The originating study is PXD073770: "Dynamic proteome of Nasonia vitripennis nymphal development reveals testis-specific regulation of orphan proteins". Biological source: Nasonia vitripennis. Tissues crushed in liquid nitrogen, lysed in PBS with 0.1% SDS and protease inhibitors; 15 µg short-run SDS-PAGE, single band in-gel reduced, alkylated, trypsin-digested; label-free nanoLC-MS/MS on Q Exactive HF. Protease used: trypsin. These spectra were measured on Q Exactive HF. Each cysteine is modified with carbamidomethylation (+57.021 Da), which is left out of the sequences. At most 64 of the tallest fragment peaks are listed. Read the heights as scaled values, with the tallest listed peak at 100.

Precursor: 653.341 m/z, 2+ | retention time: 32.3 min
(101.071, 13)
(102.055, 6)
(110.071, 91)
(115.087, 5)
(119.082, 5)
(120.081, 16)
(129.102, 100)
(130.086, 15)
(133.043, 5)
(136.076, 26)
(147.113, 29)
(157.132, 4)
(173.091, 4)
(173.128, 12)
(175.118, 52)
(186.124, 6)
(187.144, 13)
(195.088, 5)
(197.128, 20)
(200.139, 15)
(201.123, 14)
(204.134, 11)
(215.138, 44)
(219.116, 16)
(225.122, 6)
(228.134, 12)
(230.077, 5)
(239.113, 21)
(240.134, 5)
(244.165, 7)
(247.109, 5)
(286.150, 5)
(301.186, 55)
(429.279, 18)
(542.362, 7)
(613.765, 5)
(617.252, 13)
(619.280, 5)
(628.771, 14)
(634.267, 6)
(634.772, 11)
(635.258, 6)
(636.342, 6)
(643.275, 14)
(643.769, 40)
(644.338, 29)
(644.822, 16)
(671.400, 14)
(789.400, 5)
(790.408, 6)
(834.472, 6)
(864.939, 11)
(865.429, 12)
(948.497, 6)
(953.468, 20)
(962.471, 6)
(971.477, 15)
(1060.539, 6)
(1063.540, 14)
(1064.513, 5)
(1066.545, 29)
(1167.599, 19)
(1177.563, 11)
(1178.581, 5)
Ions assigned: a1 102.055, y1-18 129.102, y1-17 130.086, Y immonium 136.076, y1 147.113, y2-18 186.124, y2 204.134, a2 215.138, b2-18 225.122, y3 301.186, y4 429.279, y5 542.362, b5-18 617.252, b5 635.258, precursor-18^2+ 644.338, precursor-17^2+ 644.822, y6 671.400, y7 834.472, y8 948.497, y9 1063.540
Candidates: {"ELDNYEIKPGK": "99%"}
Modifications: none; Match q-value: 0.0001